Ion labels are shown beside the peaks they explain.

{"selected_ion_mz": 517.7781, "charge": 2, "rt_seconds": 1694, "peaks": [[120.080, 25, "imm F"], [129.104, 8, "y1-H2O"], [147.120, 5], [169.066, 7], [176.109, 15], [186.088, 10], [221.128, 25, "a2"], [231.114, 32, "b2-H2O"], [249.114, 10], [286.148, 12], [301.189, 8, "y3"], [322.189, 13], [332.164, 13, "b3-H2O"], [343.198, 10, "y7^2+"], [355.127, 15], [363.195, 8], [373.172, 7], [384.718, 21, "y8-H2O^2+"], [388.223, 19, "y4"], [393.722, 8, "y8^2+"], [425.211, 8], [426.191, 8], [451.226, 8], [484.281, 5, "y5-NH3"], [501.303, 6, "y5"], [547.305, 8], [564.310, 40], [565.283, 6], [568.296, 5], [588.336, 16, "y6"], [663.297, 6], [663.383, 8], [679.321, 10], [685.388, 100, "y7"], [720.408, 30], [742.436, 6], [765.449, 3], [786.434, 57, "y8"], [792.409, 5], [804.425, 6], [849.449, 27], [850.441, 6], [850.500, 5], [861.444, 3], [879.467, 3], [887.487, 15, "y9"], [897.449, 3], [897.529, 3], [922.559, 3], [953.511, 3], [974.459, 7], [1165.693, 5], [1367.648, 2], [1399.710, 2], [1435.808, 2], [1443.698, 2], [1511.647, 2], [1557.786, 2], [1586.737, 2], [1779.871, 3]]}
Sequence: FTTPSISGPK (very strong, 99%)
Modifications: none
Error: -2.7 ppm
Explained intensity: 52%
Cleavages seen: 7 of 9
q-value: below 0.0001
Order taken from the database: G8-K10

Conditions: Species of origin: Cyprinus carpio. Conditions of this sample: material: skin mucus; treatment: non-exposed control; group: non-exposed control. Digestion enzyme: trypsin. The measurements were made on TripleTOF 5600.